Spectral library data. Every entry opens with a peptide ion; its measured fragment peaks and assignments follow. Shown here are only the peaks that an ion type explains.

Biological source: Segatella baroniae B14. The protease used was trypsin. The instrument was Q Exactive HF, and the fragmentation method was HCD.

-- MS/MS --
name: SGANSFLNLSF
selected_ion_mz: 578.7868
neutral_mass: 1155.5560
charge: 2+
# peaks
120.08:100 (immonium F)
166.09:95 (y_1)
86.10:83 (immonium L/I)
253.12:64 (y_2)
228.13:23 (internal-LN)
774.35:18 (b_8-NH3)
145.06:15 (b_2)
791.37:13 (b_8)
200.14:12 (internal-LN-CO)
216.10:12 (b_3)
546.23:11 (b_6-H2O)
235.11:11 (y_2-H2O)
462.24:10 (y_4-H2O)
201.12:9 (internal-LS)
547.22:9 (b_6-NH3)
773.36:9 (b_8-H2O)
660.30:9 (b_7-NH3)
564.24:8 (b_6)
659.32:8 (b_7-H2O)
330.14:8 (b_4)
87.06:8 (immonium N)
677.33:7 (b_7)
315.17:6 (internal-NLS)
417.17:6 (b_5)
375.20:6 (internal-FLN)
399.16:6 (b_5-H2O)
904.46:5 (b_9)
349.15:5 (internal-NSF)
348.19:5 (y_3-H2O)
575.32:5 (y_5-H2O)
202.08:5 (internal-NS)
887.43:4 (b_9-NH3)
186.09:4 (internal-AN)
Match confidence: 0.99

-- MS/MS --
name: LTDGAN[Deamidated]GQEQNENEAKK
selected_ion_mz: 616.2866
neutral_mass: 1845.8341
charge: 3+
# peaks
695.32:100 (y_12++)
637.80:75 (y_11++)
187.14:70 (a_2)
816.86:69 (y_15++)
759.35:59 (y_14++)
1089.52:58 (y_9)
215.14:46 (b_2)
960.48:44 (y_8)
832.41:41 (y_7)
1389.62:40 (y_12)
589.33:39 (y_5)
686.81:33 (y_12-NH3++)
867.38:30 (y_16++)
129.10:28 (y_1-H2O)
274.10:25 (internal-TDG)
730.83:23 (y_13++)
147.11:23 (y_1)
244.09:23 (internal-DGA)
1274.59:21 (y_11)
275.21:21 (y_2)
808.35:18 (y_15-NH3++)
346.24:17 (y_3)
130.09:17 (y_1-NH3)
718.37:17 (y_6)
301.11:17 (internal-N[Deamidated]GQ)
807.85:15 (y_15-H2O++)
312.16:14 (b_3-H2O)
Match confidence: 0.99